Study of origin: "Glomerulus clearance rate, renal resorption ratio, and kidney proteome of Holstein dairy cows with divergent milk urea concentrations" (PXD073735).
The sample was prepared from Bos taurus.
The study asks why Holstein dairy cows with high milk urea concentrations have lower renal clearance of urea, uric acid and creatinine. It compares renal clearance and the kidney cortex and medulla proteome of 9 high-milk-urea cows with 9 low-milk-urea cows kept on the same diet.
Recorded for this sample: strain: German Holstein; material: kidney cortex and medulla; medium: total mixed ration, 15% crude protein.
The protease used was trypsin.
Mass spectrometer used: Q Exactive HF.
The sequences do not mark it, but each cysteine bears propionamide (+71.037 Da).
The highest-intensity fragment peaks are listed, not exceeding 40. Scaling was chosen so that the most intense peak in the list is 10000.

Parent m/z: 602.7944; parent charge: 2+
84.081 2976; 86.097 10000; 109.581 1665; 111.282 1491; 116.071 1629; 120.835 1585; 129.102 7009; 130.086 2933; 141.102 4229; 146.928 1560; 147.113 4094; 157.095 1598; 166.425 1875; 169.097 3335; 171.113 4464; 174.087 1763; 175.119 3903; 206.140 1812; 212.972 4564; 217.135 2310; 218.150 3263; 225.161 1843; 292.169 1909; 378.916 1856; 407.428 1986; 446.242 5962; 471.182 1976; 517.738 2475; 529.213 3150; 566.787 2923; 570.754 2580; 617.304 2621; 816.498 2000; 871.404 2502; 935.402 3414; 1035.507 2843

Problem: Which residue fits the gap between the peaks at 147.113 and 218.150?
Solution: The distance between the peaks is 71.037, which fits the residue mass of alanine (A), 71.037.

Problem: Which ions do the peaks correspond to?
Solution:
147.113	y1+ +K
218.150	y2+ +A
446.242	y4+ +PM
617.304	y6+ +GN
935.402	y9+ +GNM[Oxidation]
517.738	y10++ +V
171.113	b2+ +IG
129.102	y1-H2O+
130.086	y1-NH3+
871.404	y9-CH4SO+
84.081	Imm-K-NH3
86.097	Imm-L/I

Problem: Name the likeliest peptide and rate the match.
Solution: IGVGNM[Oxidation]GNPMAK
Conf.: 99%

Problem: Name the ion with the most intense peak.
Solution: That peak, m/z 86.097, is Imm-L/I: the immonium ion of leucine or isoleucine.

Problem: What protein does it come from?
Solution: 3-hydroxyisobutyrate dehydrogenase, mitochondrial (HIBADH, Q2HJD7), residues 45 to 56.

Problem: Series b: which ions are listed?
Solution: b2.

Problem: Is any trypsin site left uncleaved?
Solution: None present.